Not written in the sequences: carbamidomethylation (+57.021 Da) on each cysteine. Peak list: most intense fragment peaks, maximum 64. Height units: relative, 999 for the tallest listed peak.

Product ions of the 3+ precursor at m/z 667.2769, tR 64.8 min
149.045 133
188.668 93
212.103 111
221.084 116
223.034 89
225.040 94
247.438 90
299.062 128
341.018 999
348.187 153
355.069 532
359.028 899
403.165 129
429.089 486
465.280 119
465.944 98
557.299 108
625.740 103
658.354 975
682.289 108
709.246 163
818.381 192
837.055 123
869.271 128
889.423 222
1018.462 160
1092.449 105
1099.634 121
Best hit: CMTCGVCLEACPNVNSK (fairly confident, 90%)
Mods: only the fixed ones | Formula: C77H130N24O28S5 | Theoretical neutral mass: 1998.8090 Da | Share of listed intensity explained: 31% | Cleavages seen: 7 of 16 | From protein: Succinate dehydrogenase iron-sulfur subunit (sdhB, P08066) | Residues: 155-171 | Taxon: Bacillus subtilis
Assignments:
348.187 → y3 +NSK
658.354 → y6 +PNV
818.381 → y7 +C
889.423 → y8 +A
1018.462 → y9 +E
709.246 → b6
869.271 → b7 +C
403.165 → CLE internal

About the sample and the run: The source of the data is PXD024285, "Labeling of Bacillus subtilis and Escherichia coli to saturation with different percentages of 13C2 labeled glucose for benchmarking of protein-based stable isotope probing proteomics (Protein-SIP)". Species in the dataset: Escherichia coli and Bacillus subtilis subsp. subtilis 6051-HGW. Recorded for this sample: strain: ATCC 6051; material: cells; medium: Bacillus minimal medium with glucose; treatment: glucose-2-13C labeling; dose: 0% 13C2 glucose (natural abundance). Protein digestion was performed with trypsin. Spectra were recorded on Q Exactive Plus using HCD fragmentation.